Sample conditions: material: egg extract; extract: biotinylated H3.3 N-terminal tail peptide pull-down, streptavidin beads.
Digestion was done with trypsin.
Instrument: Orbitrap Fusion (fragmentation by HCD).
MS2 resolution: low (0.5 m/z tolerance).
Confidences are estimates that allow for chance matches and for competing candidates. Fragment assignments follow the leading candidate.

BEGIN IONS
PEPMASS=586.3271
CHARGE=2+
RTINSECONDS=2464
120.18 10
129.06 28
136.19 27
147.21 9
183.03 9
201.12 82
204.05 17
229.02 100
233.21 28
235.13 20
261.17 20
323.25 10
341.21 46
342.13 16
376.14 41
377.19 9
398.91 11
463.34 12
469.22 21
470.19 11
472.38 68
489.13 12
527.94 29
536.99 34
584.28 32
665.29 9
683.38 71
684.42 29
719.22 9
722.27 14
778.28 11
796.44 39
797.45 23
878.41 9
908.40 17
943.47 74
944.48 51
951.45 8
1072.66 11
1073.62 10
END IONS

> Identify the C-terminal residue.
K (lysine).

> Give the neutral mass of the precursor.
It comes to 1170.640 Da, via (m/z − 1.00728) × 2.

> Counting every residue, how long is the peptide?
Residue count: 10.

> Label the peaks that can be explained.
* 147.21 = y1 +K
* 204.05 = y2 +G
* 341.21 = y3 +H
* 469.22 = y4 +K
* 584.28 = y5 +D
* 683.38 = y6 +V
* 796.44 = y7 +L
* 398.91 = y7^2
* 943.47 = y8 +F
* 472.38 = y8^2
* 1072.66 = y9 +E
* 536.99 = y9^2
* 229.02 = b2 +VE
* 376.14 = b3 +F
* 489.13 = b4 +L
* 129.06 = y1-H2O
* 665.29 = y6-H2O
* 463.34 = y8-H2O^2
* 951.45 = b8-NH3
* 201.12 = a2
* 120.18 = immonium F
* 377.19 = b3 isotope
* 684.42 = y6 isotope
* 797.45 = y7 isotope
* 944.48 = y8 isotope

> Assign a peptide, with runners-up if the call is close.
{"VEFLVDKHGK": "almost certain"}

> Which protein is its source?
Pyruvate carboxylase (LOC108715122, A0A1L8GCZ4), residues 310 to 319; number of other genes with the same peptide: 1.

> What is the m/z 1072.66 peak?
m/z 1072.66 is assigned as y9, that is, the last 9 residues (EFLVDKHGK), charge 1+.

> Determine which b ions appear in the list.
b2, b3 and b4.